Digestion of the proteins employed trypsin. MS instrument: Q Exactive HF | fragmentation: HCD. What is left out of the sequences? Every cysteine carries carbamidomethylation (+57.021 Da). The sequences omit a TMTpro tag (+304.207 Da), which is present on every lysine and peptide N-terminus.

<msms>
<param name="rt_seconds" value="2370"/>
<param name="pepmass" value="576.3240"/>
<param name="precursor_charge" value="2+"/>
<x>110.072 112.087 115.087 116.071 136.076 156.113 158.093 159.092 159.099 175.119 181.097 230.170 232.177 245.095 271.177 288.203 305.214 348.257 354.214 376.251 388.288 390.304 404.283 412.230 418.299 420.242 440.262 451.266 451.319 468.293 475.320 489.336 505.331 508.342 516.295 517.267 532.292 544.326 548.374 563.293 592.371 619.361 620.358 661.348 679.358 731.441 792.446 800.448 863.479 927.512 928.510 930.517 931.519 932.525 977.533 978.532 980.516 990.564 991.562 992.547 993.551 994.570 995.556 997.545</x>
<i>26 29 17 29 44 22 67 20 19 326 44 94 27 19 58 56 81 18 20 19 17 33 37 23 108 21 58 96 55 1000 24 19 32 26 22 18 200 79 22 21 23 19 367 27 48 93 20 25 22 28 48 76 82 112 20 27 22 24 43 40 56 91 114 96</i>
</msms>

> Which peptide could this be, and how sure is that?
LSDPM(+15.99)IR (0.95)

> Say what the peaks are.
468.29 y4-CH4SO; 620.36 b3; 175.12 y1; 532.29 y4; 418.30 b1; 305.21 tag ion; 544.33 p-CH4SO^2; 158.09 y1-NH3; 271.18 y2-NH3; 288.20 y2; 390.30 a1; 505.33 b2; 112.09 R-NH3 immonium; 800.45 b5-CH4SO; 977.53 b6

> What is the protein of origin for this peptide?
NADH dehydrogenase [ubiquinone] iron-sulfur protein 1, mitochondrial (EMB1467, Q9FGI6), residues 344 to 350; number of other genes with the same peptide: 5.